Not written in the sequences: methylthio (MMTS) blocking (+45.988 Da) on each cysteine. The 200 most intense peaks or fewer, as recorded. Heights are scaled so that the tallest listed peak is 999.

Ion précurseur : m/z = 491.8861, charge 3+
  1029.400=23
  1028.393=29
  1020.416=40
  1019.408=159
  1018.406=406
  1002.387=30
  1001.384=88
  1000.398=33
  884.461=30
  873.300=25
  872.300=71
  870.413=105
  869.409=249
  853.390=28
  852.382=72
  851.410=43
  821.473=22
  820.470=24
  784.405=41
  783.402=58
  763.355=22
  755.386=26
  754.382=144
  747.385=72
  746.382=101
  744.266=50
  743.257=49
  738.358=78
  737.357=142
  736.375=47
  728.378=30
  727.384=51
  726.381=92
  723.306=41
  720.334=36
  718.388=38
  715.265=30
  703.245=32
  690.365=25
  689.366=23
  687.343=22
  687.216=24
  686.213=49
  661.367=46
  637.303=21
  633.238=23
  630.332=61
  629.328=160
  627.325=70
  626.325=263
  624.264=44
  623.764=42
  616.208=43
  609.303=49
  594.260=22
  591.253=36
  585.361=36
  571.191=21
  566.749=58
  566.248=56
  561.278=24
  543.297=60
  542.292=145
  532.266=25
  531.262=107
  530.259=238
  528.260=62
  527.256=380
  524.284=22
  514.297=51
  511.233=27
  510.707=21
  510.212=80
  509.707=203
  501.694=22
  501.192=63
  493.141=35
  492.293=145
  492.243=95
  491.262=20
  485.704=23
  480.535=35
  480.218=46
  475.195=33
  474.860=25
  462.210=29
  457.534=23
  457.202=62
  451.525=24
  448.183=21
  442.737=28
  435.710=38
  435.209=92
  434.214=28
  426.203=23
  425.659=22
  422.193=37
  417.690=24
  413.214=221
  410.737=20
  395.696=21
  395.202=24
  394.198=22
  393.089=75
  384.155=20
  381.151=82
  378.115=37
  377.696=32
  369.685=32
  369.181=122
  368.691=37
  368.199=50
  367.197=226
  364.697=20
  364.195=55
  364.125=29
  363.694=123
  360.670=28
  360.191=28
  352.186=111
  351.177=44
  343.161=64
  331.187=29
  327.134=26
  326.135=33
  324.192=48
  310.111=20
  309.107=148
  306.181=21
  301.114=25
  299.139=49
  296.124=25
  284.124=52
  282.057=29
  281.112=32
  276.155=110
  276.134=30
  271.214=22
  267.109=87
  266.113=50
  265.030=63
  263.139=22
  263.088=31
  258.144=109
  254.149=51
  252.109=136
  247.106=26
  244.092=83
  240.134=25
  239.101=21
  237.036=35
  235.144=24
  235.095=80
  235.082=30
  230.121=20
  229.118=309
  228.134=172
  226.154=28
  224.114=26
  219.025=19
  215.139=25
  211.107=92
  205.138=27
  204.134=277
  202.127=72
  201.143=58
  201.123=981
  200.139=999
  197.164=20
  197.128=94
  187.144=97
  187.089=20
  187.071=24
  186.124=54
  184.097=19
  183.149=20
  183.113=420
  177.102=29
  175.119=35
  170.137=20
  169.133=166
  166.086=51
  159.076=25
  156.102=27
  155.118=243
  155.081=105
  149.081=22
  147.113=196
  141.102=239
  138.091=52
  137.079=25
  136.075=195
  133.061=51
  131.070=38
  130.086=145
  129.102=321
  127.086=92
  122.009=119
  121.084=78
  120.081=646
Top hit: NLDLCDQVNHEK (99%)
PTMs: only the fixed ones; Calculated monoisotopic mass: 1472.6388 Da; Mass error: -1.6 ppm; Explained intensity: 39%; Cleavages seen: 10 of 11; Precursor neutral mass: 1472.636 Da; Order not shown by the fragments: N1-L2
Peak assignments: {"129.102": "y1-H2O", "130.086": "y1-NH3", "147.113": "y1", "200.139": "a2", "201.143": "a2 13C", "211.107": "b2-NH3", "228.134": "b2", "258.144": "y2-H2O", "276.155": "y2", "326.135": "b3-NH3", "343.161": "b3", "351.177": "int VNH", "368.691": "y6-H2O(2+)", "369.181": "y6-NH3(2+)", "369.685": "y6-NH3(2+) 13C", "377.696": "y6(2+)", "378.115": "int DLC", "381.151": "int NHE", "393.089": "int CDQ", "395.202": "y3-H2O", "413.214": "y3", "426.203": "y7-H2O(2+)", "435.209": "y7(2+)", "435.710": "y7(2+) 13C", "457.202": "int DQVN", "480.218": "int VNHE", "493.141": "int DLCD", "501.192": "y8-NH3(2+)", "501.694": "y8-NH3(2+) 13C", "509.707": "y8(2+)", "510.212": "y8(2+) 13C", "527.256": "y4", "528.260": "y4 13C", "566.248": "y9(2+)", "566.749": "y9(2+) 13C", "609.303": "y5-NH3", "623.764": "y10(2+)", "624.264": "y10(2+) 13C", "626.325": "y5", "627.325": "y5 13C", "703.245": "b6-NH3", "736.375": "y6-H2O", "737.357": "y6-NH3", "738.358": "y6-NH3 13C", "754.382": "y6", "755.386": "y6 13C", "852.382": "y7-NH3", "853.390": "y7-NH3 13C", "869.409": "y7", "870.413": "y7 13C", "1000.398": "y8-H2O", "1001.384": "y8-NH3", "1002.387": "y8-NH3 13C", "1018.406": "y8", "1019.408": "y8 13C", "1020.416": "y8 13C2"}

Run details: Species: Marchantia polymorpha. Protease for the digest: trypsin. Precursors were fragmented using HCD; instrument: Orbitrap Exploris 480.